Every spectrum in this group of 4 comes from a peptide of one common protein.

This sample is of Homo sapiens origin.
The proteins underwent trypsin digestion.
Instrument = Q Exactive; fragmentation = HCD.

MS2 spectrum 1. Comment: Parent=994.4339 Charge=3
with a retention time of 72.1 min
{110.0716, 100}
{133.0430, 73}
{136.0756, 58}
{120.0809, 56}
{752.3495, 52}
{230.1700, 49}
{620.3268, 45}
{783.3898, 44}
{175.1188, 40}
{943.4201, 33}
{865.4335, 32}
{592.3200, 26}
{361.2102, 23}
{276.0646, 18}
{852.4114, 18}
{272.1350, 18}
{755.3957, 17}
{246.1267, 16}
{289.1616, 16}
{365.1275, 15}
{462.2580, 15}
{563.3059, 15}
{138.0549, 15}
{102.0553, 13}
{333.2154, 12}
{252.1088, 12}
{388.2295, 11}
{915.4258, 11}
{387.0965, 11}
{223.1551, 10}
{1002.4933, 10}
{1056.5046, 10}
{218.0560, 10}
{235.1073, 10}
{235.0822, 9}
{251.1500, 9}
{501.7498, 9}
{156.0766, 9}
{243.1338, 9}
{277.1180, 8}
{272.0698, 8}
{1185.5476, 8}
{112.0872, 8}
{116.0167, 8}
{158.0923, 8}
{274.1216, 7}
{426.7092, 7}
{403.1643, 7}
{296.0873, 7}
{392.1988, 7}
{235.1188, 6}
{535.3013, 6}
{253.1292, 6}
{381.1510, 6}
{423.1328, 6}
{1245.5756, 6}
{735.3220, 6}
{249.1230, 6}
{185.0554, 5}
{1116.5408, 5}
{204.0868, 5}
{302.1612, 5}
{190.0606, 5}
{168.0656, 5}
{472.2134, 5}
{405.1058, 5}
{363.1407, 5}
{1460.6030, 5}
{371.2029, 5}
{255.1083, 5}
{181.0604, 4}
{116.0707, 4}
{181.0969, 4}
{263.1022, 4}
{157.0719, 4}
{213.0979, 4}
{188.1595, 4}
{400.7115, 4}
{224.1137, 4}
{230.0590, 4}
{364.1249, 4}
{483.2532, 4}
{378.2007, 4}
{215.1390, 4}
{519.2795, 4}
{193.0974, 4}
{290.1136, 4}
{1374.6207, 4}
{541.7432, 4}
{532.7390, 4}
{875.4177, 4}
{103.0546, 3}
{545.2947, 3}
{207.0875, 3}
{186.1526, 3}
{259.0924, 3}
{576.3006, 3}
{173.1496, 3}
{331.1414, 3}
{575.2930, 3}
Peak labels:
Imm-E	102.0553
Imm-H	110.0716
Imm-R-NH3	112.0872
Imm-F	120.0809
Imm-C(cam)	133.0430
Imm-Y	136.0756
y1-NH3	158.0923
y1	175.1188
int(IE-CO)	215.1390
int(HL-CO)	223.1551
int(NH-CO)	224.1137
whole tag	230.1700
int(DF-CO)	235.1073
int(IE)	243.1338
int(C[+57.0215]I-CO)	246.1267
int(FE-CO)	249.1230
int(HL)	251.1500
int(NH)	252.1088
int(EE)	259.0924
int(DF)	263.1022
y2-NH3	272.1350
int(C[+57.0215]I)	274.1216
int(C[+57.0215]D)	276.0646
int(FE)	277.1180
y2	289.1616
int(LC[+57.0215]G)	331.1414
a1	333.2154
b1	361.2102
int(ENH-H2O)	363.1407
int(C[+57.0215]GF)	365.1275
y3-NH3	371.2029
int(ENH)	381.1510
int(EC[+57.0215]D-H2O)	387.0965
y3	388.2295
int(C[+57.0215]IE)	403.1643
int(EC[+57.0215]D)	405.1058
int(C[+57.0215]DF)	423.1328
b2	462.2580
y8 2+	501.7498
y4	535.3013
b3-H2O	545.2947
b3	563.3059
y5-NH3	575.2930
y5	592.3200
b4	620.3268
y6-NH3	735.3220
y6	752.3495
a5	755.3957
b5	783.3898
y7	865.4335
a6	915.4258
b6	943.4201
y8	1002.4933
b7	1056.5046
y9	1116.5408
b8	1185.5476
y10	1245.5756
y11	1374.6207
b10	1460.6030
Candidate: [+229.1629]-MTTGYC[+57.0215]IEC[+57.0215]DFEENHLC[+57.0215]GFVNR - 99%

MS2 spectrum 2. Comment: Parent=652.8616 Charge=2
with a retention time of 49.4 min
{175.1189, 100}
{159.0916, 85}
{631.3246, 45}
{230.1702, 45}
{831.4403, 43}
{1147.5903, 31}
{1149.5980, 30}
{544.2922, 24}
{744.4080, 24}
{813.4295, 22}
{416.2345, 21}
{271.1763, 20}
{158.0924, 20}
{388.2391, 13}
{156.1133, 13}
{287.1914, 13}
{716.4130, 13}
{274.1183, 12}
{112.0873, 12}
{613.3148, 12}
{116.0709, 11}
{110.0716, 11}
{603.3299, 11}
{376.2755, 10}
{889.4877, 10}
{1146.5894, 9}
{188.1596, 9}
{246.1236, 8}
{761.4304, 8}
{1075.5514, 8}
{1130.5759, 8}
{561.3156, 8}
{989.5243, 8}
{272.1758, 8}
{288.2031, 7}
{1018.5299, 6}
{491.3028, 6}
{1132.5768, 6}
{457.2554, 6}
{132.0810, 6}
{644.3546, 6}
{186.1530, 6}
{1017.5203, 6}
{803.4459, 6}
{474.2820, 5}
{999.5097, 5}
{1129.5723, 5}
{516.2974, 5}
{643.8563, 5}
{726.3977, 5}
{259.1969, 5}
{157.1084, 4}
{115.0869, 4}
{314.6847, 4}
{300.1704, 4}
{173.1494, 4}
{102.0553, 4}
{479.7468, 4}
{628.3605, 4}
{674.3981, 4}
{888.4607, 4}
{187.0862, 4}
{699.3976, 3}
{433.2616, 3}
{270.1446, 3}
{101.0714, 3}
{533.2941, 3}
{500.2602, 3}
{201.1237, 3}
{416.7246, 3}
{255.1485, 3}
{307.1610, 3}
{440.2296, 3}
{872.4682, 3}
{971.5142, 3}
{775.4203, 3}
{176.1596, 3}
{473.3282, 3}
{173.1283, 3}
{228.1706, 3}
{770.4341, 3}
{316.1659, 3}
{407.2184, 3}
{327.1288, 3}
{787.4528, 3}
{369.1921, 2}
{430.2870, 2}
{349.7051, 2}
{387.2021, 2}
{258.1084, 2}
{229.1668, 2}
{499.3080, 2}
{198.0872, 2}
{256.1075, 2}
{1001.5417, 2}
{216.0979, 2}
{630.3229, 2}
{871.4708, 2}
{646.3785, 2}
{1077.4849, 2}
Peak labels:
Imm-Q	101.0714
Imm-E	102.0553
Imm-R-NH3	112.0873
y1-H2O	157.1084
y1-NH3	158.0924
Imm-W	159.0916
int(SI-CO)	173.1283
y1	175.1189
int(QS-H2O)	198.0872
int(SI)	201.1237
int(QS)	216.0979
whole tag	230.1702
int(SW-CO)	246.1236
int(SW-H2O)	256.1075
int(EQ)	258.1084
a1	259.1969
y2-NH3	271.1763
int(WL-CO)	272.1758
int(SW)	274.1183
b1	287.1914
y2	288.2031
int(WL)	300.1704
int(ISW-H2O)	369.1921
int(ISW)	387.2021
a2	388.2391
b2	416.2345
y3-NH3	457.2554
y3	474.2820
a3	516.2974
b3	544.2922
y4	561.3156
a4	603.3299
b4-H2O	613.3148
b4	631.3246
prec-H2O 2+	643.8563
prec-NH3 2+	644.3546
y5	674.3981
a5	716.4130
b5-H2O	726.3977
b5	744.4080
y6	761.4304
a6	803.4459
b6-H2O	813.4295
b6	831.4403
y7-H2O	871.4708
y7-NH3	872.4682
y7	889.4877
a7	989.5243
b7-H2O	999.5097
b7	1017.5203
y8	1018.5299
Candidate: [+229.1629]-GEQSISWLR - 99%

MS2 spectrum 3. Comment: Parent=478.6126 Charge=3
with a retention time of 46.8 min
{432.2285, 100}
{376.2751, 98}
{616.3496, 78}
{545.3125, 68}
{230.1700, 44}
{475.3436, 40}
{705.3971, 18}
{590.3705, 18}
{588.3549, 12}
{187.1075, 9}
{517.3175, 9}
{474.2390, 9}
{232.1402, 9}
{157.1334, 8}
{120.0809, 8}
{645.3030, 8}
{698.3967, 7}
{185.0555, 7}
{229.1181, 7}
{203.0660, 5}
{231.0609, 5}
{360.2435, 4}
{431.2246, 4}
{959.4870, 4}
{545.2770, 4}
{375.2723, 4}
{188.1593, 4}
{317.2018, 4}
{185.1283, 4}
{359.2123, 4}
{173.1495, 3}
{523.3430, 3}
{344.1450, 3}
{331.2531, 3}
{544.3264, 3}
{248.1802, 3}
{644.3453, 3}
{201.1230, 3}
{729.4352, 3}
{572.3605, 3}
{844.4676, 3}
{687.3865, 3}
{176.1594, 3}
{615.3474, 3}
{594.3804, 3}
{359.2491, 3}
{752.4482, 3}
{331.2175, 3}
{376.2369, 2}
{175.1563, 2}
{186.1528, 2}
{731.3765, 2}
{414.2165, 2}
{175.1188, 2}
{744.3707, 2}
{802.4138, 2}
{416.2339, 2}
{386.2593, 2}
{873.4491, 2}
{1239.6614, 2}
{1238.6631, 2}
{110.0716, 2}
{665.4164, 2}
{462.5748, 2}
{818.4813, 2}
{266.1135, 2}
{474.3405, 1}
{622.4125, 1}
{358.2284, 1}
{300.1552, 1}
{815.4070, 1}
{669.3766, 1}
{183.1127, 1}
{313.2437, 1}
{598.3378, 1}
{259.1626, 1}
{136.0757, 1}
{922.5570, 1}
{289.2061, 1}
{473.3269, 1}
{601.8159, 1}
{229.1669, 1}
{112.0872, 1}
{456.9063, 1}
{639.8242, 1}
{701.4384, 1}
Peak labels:
int(IA-CO)	157.1334
int(IA)	185.1283
int(DI-CO)	201.1230
int(DD-CO)	203.0660
int(DI)	229.1181
whole tag	230.1700
int(DD)	231.0609
a1	289.2061
int(DIA)	300.1552
b1	317.2018
int(IDD)	344.1450
y1-NH3	359.2491
y1	376.2751
b2-H2O	414.2165
b2	432.2285
y2	475.3436
a3	517.3175
b3	545.3125
y3-H2O	572.3605
a4	588.3549
y3	590.3705
b4-H2O	598.3378
b4	616.3496
y4-H2O	687.3865
a5	701.4384
y4	705.3971
b5	729.4352
y5	818.4813
b6	844.4676
b7	959.4870
Candidate: [+229.1629]-SDIAIDDVK[+229.1629] - 99%
Apparently also in the isolation window: [+229.1629]-DGAGDVAFVK[+229.1629] [z=3] - y3 622.4125, b5 645.3030, b6 744.3707, b7 815.4070

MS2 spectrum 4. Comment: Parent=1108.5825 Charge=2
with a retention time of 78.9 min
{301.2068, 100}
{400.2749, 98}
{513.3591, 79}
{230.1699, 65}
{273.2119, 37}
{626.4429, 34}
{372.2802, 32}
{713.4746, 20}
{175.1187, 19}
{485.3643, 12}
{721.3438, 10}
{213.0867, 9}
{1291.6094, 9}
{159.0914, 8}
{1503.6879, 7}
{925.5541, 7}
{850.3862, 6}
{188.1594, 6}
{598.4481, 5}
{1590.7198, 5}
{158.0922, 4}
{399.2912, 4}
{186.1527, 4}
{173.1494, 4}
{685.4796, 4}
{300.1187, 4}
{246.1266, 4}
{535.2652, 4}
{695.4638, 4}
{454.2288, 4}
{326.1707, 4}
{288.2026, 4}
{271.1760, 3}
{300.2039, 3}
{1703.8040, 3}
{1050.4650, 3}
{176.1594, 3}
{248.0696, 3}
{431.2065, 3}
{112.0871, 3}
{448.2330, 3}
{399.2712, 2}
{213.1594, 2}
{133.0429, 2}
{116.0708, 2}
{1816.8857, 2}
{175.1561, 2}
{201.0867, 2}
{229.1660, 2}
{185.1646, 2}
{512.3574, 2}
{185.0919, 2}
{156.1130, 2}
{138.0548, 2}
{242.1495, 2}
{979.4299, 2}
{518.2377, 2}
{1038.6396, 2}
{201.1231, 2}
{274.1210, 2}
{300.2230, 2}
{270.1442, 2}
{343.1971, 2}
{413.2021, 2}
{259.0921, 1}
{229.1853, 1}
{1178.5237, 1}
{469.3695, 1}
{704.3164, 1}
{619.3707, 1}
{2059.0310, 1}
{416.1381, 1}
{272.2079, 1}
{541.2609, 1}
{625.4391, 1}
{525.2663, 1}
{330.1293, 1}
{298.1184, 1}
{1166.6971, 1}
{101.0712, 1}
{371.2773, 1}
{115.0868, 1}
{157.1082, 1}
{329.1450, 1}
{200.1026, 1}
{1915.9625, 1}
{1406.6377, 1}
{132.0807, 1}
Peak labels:
Imm-Q	101.0712
Imm-R-NH3	112.0871
Imm-C(cam)	133.0429
y1-H2O	157.1082
y1-NH3	158.0922
Imm-W	159.0914
y1	175.1187
int(SP)	185.0919
int(VL-CO)	185.1646
int(QA)	200.1026
int(AE)	201.0867
int(LS)	201.1231
int(PD)	213.0867
int(VL)	213.1594
whole tag	230.1699
int(LQ)	242.1495
int(C[+57.0215]L-CO)	246.1266
int(SC[+57.0215])	248.0696
int(EE)	259.0921
y2-NH3	271.1760
a1	273.2119
int(C[+57.0215]L)	274.1210
y2	288.2026
int(SPD)	300.1187
b1	301.2068
int(PDL)	326.1707
int(QAE)	329.1450
int(AEE)	330.1293
a2	372.2802
b2	400.2749
int(LSPD)	413.2021
y3-NH3	431.2065
y3	448.2330
int(PDLQ)	454.2288
a3	485.3643
b3	513.3591
y4-NH3	518.2377
int(PDLQA)	525.2663
y4	535.2652
a4	598.4481
b4	626.4429
a5	685.4796
b5-H2O	695.4638
y5-NH3	704.3164
b5	713.4746
y5	721.3438
y6	850.3862
b7	925.5541
y7	979.4299
b8	1038.6396
y8	1050.4650
b9	1166.6971
y9	1178.5237
y10	1291.6094
y11	1406.6377
y12	1503.6879
y13	1590.7198
y14	1703.8040
y15	1816.8857
y16	1915.9625
Candidate: [+229.1629]-AVLLSPDLQAEEWSC[+57.0215]LR - 99%

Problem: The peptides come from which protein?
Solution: MAM domain-containing protein 2 (MAMDC2, Q7Z304).

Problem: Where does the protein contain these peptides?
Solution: AVLLSPDLQAEEWSCLR (66-82), MTTGYCIECDFEENHLCGFVNR (162-183), GEQSISWLR (617-625), SDIAIDDVK (650-658).

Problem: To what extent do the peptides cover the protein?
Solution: 8% coverage, from 57 of 686 residues.